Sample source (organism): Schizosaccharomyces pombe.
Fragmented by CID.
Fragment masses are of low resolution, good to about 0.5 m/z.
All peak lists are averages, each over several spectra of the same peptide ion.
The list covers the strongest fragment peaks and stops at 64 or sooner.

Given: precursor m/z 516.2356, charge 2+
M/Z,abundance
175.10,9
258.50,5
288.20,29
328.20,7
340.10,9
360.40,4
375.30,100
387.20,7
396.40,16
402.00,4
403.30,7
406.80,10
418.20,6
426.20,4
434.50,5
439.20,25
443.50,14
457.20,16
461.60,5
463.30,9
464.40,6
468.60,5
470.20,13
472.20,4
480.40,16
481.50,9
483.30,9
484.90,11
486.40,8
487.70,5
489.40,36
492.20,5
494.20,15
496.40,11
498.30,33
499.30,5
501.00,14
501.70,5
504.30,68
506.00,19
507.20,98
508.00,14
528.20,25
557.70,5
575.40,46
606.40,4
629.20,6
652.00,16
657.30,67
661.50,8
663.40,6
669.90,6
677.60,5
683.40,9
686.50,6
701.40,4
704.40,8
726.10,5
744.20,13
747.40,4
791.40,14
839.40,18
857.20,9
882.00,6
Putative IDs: {"Q[Gln->pyro-Glu]ESEAESLR": "99%"}
Calculated monoisotopic mass: 1030.4567 Da; Cleavages seen: 7 of 8; Source protein: Eukaryotic translation initiation factor 3 subunit A (tif32, O74760); Protein positions: 595-603
Peak identities:
ion	m/z
y1	175.10
y2	288.20
y3	375.30
y4	504.30
y5	575.40
y6	704.40
y7	791.40
y7++	396.40
b3	328.20
b4	457.20
b5	528.20
b6	657.30
b7	744.20
b4-H2O	439.20
b8-H2O	839.40
prec-H2O++	507.20